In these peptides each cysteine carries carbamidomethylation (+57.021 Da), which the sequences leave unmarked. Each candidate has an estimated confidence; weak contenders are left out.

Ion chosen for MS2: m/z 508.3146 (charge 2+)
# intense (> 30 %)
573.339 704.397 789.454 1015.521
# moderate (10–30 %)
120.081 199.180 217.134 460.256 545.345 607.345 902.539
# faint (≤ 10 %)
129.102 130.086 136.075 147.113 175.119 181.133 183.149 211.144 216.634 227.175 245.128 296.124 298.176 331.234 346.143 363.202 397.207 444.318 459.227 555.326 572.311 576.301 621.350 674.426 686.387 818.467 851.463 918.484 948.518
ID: ILDMVLLAK, good
PTMs: none
Formula: C47H86N10O12S
Monoisotopic mass: 1014.6147 Da
Precursor error: -0.1 ppm
Share of listed intensity explained: 26%
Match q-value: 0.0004
Precursor neutral mass: 1014.615 Da
Residues whose order the peaks leave open: M4-V5, L7-A8
Ions assigned: 129.102 is y1-18; 130.086 is y1-17; 147.113 is y1; 199.180 is a2; 227.175 is b2; 331.234 is y3; 346.143 is DMV internal; 444.318 is y4; 459.227 is LDMV internal; 572.311 is b5; 674.426 is y6; 789.454 is y7; 902.539 is y8

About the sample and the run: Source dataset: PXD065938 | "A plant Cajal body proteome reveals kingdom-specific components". Sample: Nicotiana benthamiana. Recorded for this sample: material: leaf nuclear fractions and isolated Cajal bodies; extract: fluorescence-activated sorted nuclei and particles, crosslink reversed; method: label-free, Orbitrap Exploris 480, top20 HCD; pooled peak list. Cleavage enzyme: trypsin. The peak lists were processed by MaxQuant, which moves fragments of known charge to their 1+ m/z.